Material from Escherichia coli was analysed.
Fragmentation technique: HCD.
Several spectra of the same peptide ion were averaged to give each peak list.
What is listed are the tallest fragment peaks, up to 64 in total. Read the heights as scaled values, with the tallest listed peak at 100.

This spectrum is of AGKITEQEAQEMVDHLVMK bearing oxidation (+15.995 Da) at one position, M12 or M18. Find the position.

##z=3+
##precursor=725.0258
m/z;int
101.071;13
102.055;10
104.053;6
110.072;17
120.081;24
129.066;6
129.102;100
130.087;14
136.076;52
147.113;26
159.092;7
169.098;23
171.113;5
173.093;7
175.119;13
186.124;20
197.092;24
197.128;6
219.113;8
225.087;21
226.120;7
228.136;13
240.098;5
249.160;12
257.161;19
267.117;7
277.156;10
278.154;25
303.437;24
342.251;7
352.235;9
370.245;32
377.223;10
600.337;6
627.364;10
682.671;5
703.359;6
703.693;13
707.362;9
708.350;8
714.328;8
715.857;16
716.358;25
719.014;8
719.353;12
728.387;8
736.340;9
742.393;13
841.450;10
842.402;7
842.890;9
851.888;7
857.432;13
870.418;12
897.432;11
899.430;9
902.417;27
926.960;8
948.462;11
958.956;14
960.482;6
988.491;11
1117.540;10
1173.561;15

The evidence from y2 at 278.154, y6 at 742.393 and b17^2 at 948.462 fits M12 and not M18. Modification site M12, peptide AGKITEQEAQEM[+15.9949]VDHLVMK.

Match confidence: 99%
Ions assigned:
129.102 y1-H2O
370.245 b4
902.417 y15^2
147.113 y1
278.154 y2
120.081 b3-H2O^2
186.124 internal GK
257.161 b3
110.072 H immonium
130.087 y1-NH3
958.956 y16^2
703.693 p-CH4SO^3
857.432 b8
742.393 y6
101.071 a2
870.418 y15-CH4SO^2
719.353 p-NH3^3
948.462 b17^2
988.491 y8
102.055 E immonium
1117.540 y9
377.223 y3
627.364 y5
841.450 y7
352.235 b4-H2O
842.890 y14-H2O^2
714.328 y12-H2O^2
926.960 y16-CH4SO^2
728.387 b7
719.014 p-H2O^3
851.888 y14^2
342.251 a4
104.053 M immonium
600.337 b6
129.066 b2